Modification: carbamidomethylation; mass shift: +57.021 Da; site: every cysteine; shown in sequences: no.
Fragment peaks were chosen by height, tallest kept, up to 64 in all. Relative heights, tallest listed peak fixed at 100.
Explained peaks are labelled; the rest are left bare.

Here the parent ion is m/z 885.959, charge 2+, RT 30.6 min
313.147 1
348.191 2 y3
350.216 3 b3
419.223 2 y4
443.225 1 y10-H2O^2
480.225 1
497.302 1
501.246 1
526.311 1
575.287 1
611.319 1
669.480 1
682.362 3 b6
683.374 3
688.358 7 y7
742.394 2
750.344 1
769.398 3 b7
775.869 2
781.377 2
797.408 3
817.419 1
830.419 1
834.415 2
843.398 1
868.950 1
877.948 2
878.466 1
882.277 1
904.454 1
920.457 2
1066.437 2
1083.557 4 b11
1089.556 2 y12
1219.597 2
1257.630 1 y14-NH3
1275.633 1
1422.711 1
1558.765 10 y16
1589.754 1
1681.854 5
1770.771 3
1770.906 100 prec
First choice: LVHFGQSVSGAPATASNK
Confidence: 90%
Alternatives: -
Calculated mass: 1769.9060 Da | Explained intensity: 72% | Measured neutral mass: 1769.903 Da | Stretches of unproven order: L1-V2, F4-Q6, V8-A11, P12-T14, S16-K18

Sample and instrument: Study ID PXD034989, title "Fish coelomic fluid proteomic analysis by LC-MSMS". Enzyme: trypsin. Data acquired on timsTOF Pro.